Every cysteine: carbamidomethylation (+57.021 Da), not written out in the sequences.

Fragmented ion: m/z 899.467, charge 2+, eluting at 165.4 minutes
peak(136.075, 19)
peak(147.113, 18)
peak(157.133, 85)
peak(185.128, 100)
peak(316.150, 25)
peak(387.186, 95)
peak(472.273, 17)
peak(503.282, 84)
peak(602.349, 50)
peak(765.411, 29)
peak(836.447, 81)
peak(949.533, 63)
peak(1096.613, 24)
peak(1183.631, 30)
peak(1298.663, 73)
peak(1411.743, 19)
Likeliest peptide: ALSDIDSFIAYVGADLK
Certainty: 99%
PTMs: none | Molecular formula: C82H128N18O27 | Calculated mass: 1796.9196 Da | Explained intensity: 95% | Bonds covered: 10 of 16 | Protein's organism: Mus musculus | Precursor neutral mass: 1796.919 Da
Peak labels:
peak(136.075, 19) [imm. Y]
peak(147.113, 18) [y1]
peak(157.133, 85) [a2]
peak(185.128, 100) [b2]
peak(316.150, 25) [internal LSD]
peak(387.186, 95) [b4]
peak(472.273, 17) [?]
peak(503.282, 84) [y5]
peak(602.349, 50) [y6]
peak(765.411, 29) [y7]
peak(836.447, 81) [y8]
peak(949.533, 63) [y9]
peak(1096.613, 24) [?]
peak(1183.631, 30) [y11]
peak(1298.663, 73) [y12]
peak(1411.743, 19) [y13]

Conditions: The sample was obtained from Mus musculus. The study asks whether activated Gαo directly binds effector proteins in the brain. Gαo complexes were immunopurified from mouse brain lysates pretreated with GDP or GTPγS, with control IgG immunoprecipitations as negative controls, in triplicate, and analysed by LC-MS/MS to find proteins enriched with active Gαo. Proteolytic enzyme: trypsin. Instrument used: Q Exactive Plus.